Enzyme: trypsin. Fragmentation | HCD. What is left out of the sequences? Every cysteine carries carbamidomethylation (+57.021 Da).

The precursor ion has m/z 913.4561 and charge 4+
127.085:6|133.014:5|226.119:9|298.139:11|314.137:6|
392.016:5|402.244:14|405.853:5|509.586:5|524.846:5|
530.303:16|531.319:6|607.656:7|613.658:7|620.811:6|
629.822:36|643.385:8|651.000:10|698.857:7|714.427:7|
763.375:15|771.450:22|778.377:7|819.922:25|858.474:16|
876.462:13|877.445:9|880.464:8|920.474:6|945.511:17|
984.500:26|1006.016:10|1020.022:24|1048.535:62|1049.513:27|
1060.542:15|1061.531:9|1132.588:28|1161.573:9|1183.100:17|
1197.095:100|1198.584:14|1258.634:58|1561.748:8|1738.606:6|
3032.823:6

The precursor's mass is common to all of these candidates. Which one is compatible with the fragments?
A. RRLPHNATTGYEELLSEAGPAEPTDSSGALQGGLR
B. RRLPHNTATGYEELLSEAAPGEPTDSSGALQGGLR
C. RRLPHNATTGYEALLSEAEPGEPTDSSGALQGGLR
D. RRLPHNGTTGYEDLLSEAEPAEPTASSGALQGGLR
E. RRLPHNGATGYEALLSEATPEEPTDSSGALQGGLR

Answer: A, RRLPHNATTGYEELLSEAGPAEPTDSSGALQGGLR. Per candidate, the matched b and y ions number 22 for A, 20 for B, 14 for C, 8 for D and 13 for E.

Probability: 99%
Peaks accounted for:
226.119	AGP internal
298.139	PAE internal
314.137	PTD internal
402.244	y4+
530.303	y5+
613.658	b16+++
620.811	y13-H2O++
629.822	y13++
643.385	y6+
698.857	b12++
714.427	y7+
763.375	b13++
771.450	y8+
778.377	y16++
819.922	b14++
858.474	y9+
876.462	b15++
945.511	y10+
984.500	b17++
1020.022	b18++
1048.535	b19++
1060.542	y11+
1132.588	b21++
1161.573	y12+
1197.095	b22++
1258.634	y13+